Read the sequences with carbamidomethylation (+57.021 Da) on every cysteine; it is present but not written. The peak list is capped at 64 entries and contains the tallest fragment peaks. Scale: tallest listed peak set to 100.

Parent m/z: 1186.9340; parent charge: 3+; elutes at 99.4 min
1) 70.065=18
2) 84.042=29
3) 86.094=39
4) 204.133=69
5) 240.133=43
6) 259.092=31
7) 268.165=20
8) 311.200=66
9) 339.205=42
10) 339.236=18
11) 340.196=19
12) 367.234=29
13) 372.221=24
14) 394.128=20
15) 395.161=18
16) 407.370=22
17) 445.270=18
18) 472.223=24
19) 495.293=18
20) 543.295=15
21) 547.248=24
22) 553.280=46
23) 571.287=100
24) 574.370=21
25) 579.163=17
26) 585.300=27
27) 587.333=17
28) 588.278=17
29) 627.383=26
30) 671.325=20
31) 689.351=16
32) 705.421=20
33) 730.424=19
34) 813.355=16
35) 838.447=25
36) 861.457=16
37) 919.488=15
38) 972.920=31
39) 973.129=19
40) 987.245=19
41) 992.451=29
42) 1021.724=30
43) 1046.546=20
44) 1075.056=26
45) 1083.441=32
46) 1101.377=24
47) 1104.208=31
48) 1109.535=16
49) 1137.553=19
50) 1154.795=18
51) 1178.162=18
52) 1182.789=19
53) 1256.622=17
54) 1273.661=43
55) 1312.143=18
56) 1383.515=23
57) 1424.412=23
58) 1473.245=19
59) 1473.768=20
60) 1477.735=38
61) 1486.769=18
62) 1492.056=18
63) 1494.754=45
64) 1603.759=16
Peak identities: y2 +GK at 204.133 | y4 +LQ at 445.270 | y6 +NK(+43.01) at 730.424 | y7 +M at 861.457 | y9 +NA at 1046.546 | y11 +NL at 1273.661 | y20++ at 1109.535 | y28++ at 1494.754 | b5 at 472.223 | b6 +V at 571.287 | b9 +PAV at 838.447 | y11-NH3 at 1256.622 | b6-H2O at 553.280 | a6 at 543.295 | int PAA at 240.133 | int AVP at 268.165 | int VPAV at 367.234 | int PAVVFL at 627.383 | P immonium at 70.065 | L/I immonium at 86.094
Peptide: TMPAAVPAVVFLSGGQSEEEATLNLNAMNK(+43.01)LQGK
Confidence: 0.15
Runners-up: TMPAAVPAVVFLSGGQSEEEATLNLNAMNKLQGK(+43.01), 0.15
The doubt is over which residue is modified.
Precursor neutral mass: 3557.780 Da

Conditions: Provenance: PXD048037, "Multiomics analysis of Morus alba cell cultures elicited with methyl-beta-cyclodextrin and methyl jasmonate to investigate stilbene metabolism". Source organism: Morus alba. Conditions of this sample: material: suspension culture cells; extract: total protein, phenol extraction, tryptic digest. Enzymatic digestion was performed using trypsin. The mass spectrometer used was 6550 iFunnel Q-TOF LC/MS, with CID as the fragmentation method.